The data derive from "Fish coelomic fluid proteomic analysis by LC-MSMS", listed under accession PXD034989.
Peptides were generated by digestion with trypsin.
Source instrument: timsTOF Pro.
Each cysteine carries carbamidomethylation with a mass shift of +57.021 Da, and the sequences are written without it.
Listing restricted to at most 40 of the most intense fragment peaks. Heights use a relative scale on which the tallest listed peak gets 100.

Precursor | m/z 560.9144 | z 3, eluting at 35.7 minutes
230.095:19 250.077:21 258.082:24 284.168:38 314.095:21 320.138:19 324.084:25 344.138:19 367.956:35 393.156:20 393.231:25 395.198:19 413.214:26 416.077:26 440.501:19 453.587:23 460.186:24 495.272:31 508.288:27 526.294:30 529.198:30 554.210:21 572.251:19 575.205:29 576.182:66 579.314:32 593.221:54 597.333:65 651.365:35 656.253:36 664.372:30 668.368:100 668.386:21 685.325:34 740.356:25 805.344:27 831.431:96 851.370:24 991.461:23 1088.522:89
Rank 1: FDQSDPCYAALEHK
Probability: 99%
Chemical formula: C73H105N19O25S
Monoisotopic mass: 1679.7250 Da
Error: -2.1 ppm
Explained intensity: 53%
Order not shown by the fragments: F1-D5, H13-K14
Explained peaks:
284.168,y2
395.198,y3-H2O
413.214,y3
460.186,b4-H2O
508.288,y4-H2O
526.294,y4
575.205,b5-H2O
576.182,b5-NH3
579.314,y5-H2O
593.221,b5
597.333,y5
668.368,y6
831.431,y7
991.461,y8
1088.522,y9